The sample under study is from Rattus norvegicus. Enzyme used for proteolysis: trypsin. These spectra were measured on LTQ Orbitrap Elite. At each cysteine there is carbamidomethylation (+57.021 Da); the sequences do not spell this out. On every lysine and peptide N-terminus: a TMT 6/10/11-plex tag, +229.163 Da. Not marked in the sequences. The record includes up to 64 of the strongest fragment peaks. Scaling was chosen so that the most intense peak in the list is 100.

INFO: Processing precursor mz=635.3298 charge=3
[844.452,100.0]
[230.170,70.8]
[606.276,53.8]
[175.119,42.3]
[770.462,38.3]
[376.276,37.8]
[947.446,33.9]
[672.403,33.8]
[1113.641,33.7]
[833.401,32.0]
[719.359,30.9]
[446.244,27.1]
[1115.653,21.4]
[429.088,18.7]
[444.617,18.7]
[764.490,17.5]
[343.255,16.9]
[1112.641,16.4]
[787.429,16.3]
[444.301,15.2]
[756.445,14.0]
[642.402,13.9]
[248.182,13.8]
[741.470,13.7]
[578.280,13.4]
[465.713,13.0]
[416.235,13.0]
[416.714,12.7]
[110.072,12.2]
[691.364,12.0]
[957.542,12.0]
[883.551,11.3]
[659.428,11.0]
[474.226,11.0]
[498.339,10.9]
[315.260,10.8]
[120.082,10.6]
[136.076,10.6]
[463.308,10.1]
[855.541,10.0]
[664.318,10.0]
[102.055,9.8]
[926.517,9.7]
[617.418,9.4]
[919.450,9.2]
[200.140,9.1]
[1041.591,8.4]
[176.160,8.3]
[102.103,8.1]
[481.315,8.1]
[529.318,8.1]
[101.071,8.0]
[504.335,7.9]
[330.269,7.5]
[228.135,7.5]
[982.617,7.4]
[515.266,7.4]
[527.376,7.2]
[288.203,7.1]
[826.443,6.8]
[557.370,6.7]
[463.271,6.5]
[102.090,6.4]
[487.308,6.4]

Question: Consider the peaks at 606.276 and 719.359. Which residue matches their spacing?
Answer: Spacing 113.083 -> leucine or isoleucine (L/I), residue mass 113.084.

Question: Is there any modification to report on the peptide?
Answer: No, none.

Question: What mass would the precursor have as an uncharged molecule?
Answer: 1902.968 Da, which is the difference m/z − 1.00728 multiplied by 3.

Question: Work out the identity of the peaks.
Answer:
175.119 → y_1 +R
288.203 → y_2 +I
498.339 → y_4 +PL
672.403 → y_6 +SS
787.429 → y_7 +D
844.452 → y_8 +G
957.542 → y_9 +I
446.244 → b_2 +SE
606.276 → b_3 +C
719.359 → b_4 +L
833.401 → b_5 +N
947.446 → b_6 +N
481.315 → y_4-NH3
826.443 → y_8-H2O
578.280 → a_3
691.364 → a_4
919.450 → a_6
102.055 → E immonium
230.170 → whole tag

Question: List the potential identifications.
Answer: SECLNNIGDSSPLIR
Probability: 0.99

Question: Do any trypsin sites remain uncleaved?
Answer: Zero missed sites.

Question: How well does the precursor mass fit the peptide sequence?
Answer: The theoretical value, m/z 635.3297, yields a relative error of +0.2 ppm.